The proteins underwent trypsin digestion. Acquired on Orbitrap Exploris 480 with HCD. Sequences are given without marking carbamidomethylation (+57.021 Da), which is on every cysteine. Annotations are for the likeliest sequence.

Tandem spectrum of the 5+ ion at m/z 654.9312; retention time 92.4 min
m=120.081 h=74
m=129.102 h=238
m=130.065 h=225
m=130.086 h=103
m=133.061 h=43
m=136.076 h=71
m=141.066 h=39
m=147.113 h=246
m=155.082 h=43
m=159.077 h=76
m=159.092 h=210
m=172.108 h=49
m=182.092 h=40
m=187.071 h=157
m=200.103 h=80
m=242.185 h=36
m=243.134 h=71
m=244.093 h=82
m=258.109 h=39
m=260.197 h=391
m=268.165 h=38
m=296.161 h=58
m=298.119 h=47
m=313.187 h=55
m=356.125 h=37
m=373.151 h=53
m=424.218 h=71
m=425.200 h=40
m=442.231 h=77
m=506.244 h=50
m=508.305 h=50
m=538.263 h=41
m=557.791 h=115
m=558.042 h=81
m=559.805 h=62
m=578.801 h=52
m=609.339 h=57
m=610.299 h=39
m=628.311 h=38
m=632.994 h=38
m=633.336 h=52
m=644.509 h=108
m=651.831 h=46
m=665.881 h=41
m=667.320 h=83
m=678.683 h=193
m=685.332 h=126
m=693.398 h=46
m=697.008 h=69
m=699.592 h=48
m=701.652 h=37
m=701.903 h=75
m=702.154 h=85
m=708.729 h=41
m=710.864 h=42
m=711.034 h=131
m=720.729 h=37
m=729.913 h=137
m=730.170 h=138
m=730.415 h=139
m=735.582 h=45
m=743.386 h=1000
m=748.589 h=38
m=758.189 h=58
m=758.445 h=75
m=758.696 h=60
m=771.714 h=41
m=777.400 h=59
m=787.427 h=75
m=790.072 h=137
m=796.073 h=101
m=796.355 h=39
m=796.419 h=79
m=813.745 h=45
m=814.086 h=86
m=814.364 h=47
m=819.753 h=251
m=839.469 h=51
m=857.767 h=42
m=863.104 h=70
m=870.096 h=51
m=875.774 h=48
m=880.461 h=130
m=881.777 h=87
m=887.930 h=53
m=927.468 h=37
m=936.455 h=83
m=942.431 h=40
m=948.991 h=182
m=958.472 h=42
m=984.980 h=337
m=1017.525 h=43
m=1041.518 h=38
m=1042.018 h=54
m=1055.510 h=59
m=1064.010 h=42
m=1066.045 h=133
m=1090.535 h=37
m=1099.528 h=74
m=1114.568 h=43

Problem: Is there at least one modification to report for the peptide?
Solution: Nope.

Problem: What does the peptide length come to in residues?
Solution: It has 29 residues.

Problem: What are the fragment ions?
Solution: y1+ at 147.113, y2+ at 260.197, y10++ at 559.805, y11++ at 609.339, y12++ at 665.881, y13++ at 729.913, y14++ at 787.427, y15++ at 880.461, y16++ at 948.991, y16+++ at 632.994, y17++ at 1017.525, y17+++ at 678.683, y18++ at 1066.045, y18+++ at 711.034, y19++ at 1114.568, y19+++ at 743.386, y21+++ at 796.073, y22+++ at 819.753, y24+++ at 881.777, b2+ at 200.103, b3+ at 313.187, b4+ at 442.231, b5+ at 628.311, b6+ at 685.332, b7+ at 814.364, b9+ at 942.431, y1-H2O+ at 129.102, y1-NH3+ at 130.086, y2-H2O+ at 242.185, b2-H2O+ at 182.092, b3-NH3+ at 296.161, b4-H2O+ at 424.218, b4-NH3+ at 425.200, b5-H2O+ at 610.299, b6-H2O+ at 667.320, b7-H2O+ at 796.355, a2+ at 172.108, internal GT-H2O at 141.066, internal GT at 159.077, internal GE at 187.071, internal LE at 243.134, internal DQ at 244.093, internal GEA at 258.109, internal EWG at 373.151, Imm-W at 159.092, y13++ M+1 at 730.415

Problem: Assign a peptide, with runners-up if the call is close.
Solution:
- QALEWGEAGTPPHHWDQLVAVRGSLCDLK (prob. 99%)

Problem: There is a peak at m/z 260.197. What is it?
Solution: The m/z 260.197 peak is y2+, meaning the last 2 residues (LK), charge 1+.